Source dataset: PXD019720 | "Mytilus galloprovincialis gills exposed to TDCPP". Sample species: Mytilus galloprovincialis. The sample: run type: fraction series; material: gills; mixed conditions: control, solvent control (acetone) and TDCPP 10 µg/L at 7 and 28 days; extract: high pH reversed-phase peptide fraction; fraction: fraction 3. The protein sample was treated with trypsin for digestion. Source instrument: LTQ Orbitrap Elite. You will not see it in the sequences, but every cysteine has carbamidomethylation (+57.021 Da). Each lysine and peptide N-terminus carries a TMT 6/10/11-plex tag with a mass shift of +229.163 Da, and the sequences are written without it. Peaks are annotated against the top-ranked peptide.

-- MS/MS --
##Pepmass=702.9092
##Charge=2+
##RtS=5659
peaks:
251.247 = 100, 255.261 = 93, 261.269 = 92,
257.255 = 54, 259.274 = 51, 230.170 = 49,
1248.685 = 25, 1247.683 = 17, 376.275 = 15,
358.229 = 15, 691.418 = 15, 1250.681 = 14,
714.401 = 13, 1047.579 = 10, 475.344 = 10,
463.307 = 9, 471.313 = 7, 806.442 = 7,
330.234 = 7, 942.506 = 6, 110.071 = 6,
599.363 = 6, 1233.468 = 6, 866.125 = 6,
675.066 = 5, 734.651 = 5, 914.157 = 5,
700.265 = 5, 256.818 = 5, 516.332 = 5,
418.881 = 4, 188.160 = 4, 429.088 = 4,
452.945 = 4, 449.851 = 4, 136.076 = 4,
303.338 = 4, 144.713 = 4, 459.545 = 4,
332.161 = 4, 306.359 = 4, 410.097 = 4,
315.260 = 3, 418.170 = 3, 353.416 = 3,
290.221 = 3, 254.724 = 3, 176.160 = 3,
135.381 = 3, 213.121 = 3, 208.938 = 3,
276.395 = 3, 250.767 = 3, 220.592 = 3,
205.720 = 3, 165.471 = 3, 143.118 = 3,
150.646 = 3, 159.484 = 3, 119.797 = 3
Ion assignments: 230.17: intact tag; 330.23: a1; 358.23: b1; 376.28: y1; 463.31: y2; 471.31: b2; 599.36: b3; 691.42: y4; 714.40: b4; 806.44: y5; 942.51: b6; 1047.58: y7
Leading candidate: QIQN(+0.98)LDSK
Match probability: 75%
Precursor neutral mass: 1403.804 Da